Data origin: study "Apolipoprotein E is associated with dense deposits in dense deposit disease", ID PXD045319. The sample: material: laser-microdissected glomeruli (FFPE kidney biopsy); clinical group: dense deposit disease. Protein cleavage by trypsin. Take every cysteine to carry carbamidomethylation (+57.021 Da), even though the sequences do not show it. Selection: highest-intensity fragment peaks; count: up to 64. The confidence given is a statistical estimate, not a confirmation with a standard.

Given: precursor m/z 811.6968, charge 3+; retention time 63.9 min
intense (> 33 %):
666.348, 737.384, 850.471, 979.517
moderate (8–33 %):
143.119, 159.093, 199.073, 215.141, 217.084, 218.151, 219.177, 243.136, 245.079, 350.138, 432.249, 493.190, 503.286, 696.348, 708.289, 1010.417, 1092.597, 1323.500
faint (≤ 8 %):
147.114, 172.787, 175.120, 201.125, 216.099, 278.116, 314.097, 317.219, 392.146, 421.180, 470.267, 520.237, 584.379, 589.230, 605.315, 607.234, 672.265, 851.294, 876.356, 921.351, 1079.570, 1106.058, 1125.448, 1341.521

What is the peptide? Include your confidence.
DEFTNTCAADSEIELAYADVAK
Confidence in the match: almost certain, 99%

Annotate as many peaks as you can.
* 147.114 = y1
* 218.151 = y2
* 317.219 = y3
* 432.249 = y4
* 503.286 = y5
* 666.348 = y6
* 737.384 = y7
* 850.471 = y8
* 979.517 = y9
* 1092.597 = y10
* 245.079 = b2
* 392.146 = b3
* 493.190 = b4
* 607.234 = b5
* 708.289 = b6
* 201.125 = y2-NH3
* 243.136 = y5-H2O++
* 589.230 = b5-H2O
* 851.294 = b7-NH3
* 921.351 = b8-H2O
* 1323.500 = b12-H2O
* 217.084 = a2
* 216.099 = int(TN)
* 350.138 = int(YAD)

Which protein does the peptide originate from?
Chloride intracellular channel protein 5 (CLIC5, Q9NZA1), residues 384 to 405.